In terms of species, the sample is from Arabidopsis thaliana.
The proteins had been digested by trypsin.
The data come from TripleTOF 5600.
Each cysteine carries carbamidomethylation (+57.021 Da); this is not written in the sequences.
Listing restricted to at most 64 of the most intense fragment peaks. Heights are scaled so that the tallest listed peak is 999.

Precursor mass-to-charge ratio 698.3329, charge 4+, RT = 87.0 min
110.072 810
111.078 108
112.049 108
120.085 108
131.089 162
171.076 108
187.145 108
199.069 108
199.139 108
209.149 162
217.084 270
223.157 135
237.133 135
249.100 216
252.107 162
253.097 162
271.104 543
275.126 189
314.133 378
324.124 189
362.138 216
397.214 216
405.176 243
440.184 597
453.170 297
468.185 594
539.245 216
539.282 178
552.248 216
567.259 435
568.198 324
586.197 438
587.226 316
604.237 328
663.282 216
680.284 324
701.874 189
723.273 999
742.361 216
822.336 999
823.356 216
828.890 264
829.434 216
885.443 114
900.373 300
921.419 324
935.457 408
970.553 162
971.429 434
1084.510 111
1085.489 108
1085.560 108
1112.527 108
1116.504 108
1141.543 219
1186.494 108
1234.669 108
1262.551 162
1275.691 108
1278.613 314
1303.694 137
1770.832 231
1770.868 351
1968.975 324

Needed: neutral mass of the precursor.
Computed: 2789.302 Da. Method: (m/z − 1.00728) × 4.

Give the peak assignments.
* 271.10 = y2
* 723.27 = y6
* 362.14 = y6++
* 822.34 = y7
* 921.42 = y8
* 1262.55 = y11
* 1112.53 = y20++
* 217.08 = b2
* 468.19 = b4
* 567.26 = b5
* 900.37 = b8
* 971.43 = b9
* 1084.51 = b10
* 1141.54 = b11
* 828.89 = b15++
* 1770.83 = b16
* 935.46 = b17++
* 1968.98 = b18
* 253.10 = y2-H2O
* 568.20 = y5-H2O
* 1116.50 = y10-H2O
* 1278.61 = y23-H2O++
* 199.07 = b2-H2O
* 275.13 = b5-H2O++
* 405.18 = int. FADA
* 110.07 = H immonium

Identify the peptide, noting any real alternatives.
SENHVFADAIGHHIQNVVVHEGEHD
Confidence: 99%
Not ruled out: n/a

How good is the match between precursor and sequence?
The calculated m/z comes out at 698.3299, for an error of +4.3 ppm.

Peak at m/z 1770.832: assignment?
Assignment for m/z 1770.832: b16, i.e. the first 16 residues (SENHVFADAIGHHIQN), charge 1+.

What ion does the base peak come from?
The m/z 723.273 peak is y6, meaning the last 6 residues (HEGEHD), charge 1+.